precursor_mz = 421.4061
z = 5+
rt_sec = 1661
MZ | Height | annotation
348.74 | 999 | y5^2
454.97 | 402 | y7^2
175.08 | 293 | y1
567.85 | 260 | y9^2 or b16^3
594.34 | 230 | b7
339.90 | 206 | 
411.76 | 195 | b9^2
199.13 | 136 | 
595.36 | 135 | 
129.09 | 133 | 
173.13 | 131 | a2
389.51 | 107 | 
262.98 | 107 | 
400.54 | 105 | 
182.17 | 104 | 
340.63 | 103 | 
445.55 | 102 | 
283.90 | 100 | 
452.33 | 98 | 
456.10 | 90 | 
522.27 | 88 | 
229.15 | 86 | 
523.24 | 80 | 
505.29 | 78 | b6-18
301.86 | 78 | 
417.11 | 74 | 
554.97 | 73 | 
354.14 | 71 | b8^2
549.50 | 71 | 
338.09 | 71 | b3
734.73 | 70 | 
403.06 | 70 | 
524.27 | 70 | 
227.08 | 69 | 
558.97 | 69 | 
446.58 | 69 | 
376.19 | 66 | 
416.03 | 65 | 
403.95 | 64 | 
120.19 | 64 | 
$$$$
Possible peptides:
- SLHGAGALDM(ox)PEPDHRLDR - 0.99
Chemical formula: C87H139N29O30S
Calculated mass: 2101.9963 Da
Precursor mass error: -1.1 ppm
Matched intensity: 50%
Protein: DUF485 domain-containing protein (KEC54_14485, A0A2N9ARI5)
Species: Methylorubrum extorquens
Measured neutral mass: 2101.994 Da
Order taken from the database: S1-H3, G4-A7, M10-E12, P13-D14, H15-D18

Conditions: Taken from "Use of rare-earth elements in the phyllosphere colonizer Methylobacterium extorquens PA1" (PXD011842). The sample derives from Methylorubrum extorquens PA1. Conditions of this sample: strain: PA1; material: bacterial cells; setting: in planta (Arabidopsis thaliana phyllosphere). Proteins were digested with trypsin. Acquisition: HCD on Orbitrap Fusion. Expect fragment mass errors of up to 0.5 m/z.